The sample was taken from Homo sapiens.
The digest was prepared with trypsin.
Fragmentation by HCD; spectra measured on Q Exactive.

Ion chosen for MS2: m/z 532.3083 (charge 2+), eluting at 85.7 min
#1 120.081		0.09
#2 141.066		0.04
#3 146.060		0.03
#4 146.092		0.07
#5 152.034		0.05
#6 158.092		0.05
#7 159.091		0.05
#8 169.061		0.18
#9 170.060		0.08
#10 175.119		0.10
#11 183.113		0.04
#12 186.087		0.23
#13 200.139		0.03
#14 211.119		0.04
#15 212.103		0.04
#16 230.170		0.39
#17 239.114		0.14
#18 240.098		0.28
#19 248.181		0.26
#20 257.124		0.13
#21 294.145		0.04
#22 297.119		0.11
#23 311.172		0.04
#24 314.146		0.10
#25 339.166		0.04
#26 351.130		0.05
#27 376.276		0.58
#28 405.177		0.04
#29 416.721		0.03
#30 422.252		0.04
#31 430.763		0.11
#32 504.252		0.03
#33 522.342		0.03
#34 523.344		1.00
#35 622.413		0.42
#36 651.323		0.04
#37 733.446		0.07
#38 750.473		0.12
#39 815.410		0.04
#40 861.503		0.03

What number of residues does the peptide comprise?
7 residues in total.

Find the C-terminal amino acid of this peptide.
Lysine, i.e. K.

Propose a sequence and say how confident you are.
GQQQVFK(tmt)
Probability correct: 0.99

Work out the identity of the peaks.
376.276 [y1] | 523.344 [y2] | 622.413 [y3] | 750.473 [y4] | 186.087 [b2] | 314.146 [b3] | 733.446 [y4-NH3] | 861.503 [y5-NH3] | 169.061 [b2-NH3] | 297.119 [b3-NH3] | 158.092 [a2] | 257.124 [int QQ] | 120.081 [imm. F] | 230.170 [whole tag]